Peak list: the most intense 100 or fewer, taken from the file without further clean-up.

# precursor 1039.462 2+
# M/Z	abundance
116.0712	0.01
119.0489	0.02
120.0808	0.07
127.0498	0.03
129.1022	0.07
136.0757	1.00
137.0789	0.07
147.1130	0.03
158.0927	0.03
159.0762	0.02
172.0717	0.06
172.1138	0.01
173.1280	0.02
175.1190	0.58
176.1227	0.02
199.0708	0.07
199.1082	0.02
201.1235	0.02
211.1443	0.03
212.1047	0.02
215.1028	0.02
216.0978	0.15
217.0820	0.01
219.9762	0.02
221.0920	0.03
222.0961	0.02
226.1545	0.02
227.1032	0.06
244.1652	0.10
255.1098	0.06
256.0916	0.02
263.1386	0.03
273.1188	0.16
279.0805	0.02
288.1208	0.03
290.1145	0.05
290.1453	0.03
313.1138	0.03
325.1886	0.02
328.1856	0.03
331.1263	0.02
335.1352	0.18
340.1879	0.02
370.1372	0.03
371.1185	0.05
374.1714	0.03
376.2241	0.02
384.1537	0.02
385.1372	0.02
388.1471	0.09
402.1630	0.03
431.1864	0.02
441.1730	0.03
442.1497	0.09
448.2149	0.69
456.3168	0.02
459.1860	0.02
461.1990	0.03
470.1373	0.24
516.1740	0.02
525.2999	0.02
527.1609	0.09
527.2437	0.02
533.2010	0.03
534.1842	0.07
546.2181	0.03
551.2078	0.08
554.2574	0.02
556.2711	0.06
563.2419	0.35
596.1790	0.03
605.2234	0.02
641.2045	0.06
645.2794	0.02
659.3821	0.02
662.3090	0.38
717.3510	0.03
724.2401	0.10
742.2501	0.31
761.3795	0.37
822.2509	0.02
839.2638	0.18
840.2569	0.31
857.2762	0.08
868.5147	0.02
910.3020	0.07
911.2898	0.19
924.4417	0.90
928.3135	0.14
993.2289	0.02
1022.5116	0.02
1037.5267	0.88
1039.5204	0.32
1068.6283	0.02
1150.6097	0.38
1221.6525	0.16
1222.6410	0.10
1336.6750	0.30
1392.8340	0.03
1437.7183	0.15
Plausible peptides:
#1 C(pyrocam)YYGNTDAIIYVVDSADR [likely, 70%]
#2 another sequence or form [long shot, 30%]
Observed mass: 2076.909 Da
Peak annotations: [(136.08, "imm Y"), (137.08, "imm Y isotope"), (158.09, "y1-17"), (159.08, "int SA"), (172.07, "int GN"), (175.12, "y1"), (176.12, "y1 isotope"), (199.07, "int TD-18"), (215.10, "int VD"), (216.10, "int NT"), (217.08, "int TD"), (221.09, "int YG"), (263.14, "int YV"), (273.12, "y2-17"), (279.08, "a2"), (288.12, "int TDA"), (290.15, "y2"), (313.11, "int NTD-18"), (331.13, "int NTD"), (335.14, "int YGN"), (376.22, "int IYV"), (384.15, "int YYG"), (388.15, "int GNTD"), (402.16, "int NTDA"), (431.19, "y4-17"), (448.21, "y4"), (470.14, "b3"), (527.16, "b4"), (546.22, "y5-17"), (563.24, "y5"), (641.20, "b5"), (645.28, "y6-17"), (662.31, "y6"), (724.24, "b6-18"), (742.25, "b6"), (761.38, "y7"), (839.26, "b7-18"), (840.26, "b7-17"), (857.28, "b7"), (910.30, "b8-18"), (911.29, "b8-17"), (924.44, "y8"), (928.31, "b8"), (1037.53, "y9"), (1150.61, "y10"), (1221.65, "y11"), (1336.68, "y12"), (1437.72, "y13")]

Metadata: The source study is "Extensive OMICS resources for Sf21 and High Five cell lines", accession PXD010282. Organisms in this study: Spodoptera frugiperda and Trichoplusia ni. Sample conditions: strain: Sf21; material: cells; extract: tryptic peptides, high pH reversed-phase prefractionated; method: MaxQuant Andromeda peak list, HCD FTMS. Enzyme: trypsin. Multiply charged fragments may be listed at their singly charged m/z, since the data were charge-deconvoluted.